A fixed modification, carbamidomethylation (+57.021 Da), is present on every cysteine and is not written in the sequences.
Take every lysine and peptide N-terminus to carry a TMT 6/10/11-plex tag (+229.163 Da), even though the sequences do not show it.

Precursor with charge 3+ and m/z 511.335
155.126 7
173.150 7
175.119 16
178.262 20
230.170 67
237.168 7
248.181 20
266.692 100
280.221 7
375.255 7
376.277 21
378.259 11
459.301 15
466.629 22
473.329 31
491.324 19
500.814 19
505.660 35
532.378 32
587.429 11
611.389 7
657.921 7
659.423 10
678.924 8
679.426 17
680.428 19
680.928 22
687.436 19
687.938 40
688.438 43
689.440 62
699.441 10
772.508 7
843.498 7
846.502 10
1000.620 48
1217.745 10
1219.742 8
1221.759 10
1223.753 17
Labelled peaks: 175.119: y1, 532.378: y2, 266.692: y2²⁺, 587.429: b1, 772.508: b3, 1000.620: b5, 500.814: b5²⁺, 505.660: precursor-NH3³⁺, 230.170: whole tag
Call: KANLDKR (0.98)
Theoretical neutral mass: 1530.9814 Da
Matched intensity: 39%
Bond coverage: 4 of 6
Observed mass: 1530.983 Da
Residues the ladder does not order: A2-N3, L4-D5

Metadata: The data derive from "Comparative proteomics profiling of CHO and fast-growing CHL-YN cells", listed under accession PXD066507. This sample is of Cricetulus griseus origin. Conditions of this sample: tmt channels: CHO-K1-IgG cells, CHL-YN-IgG cells, lung tissue (triplicates); fraction: 24. The proteins had been digested by trypsin. Peptides were fragmented with HCD and the spectra were recorded on Orbitrap Fusion Lumos.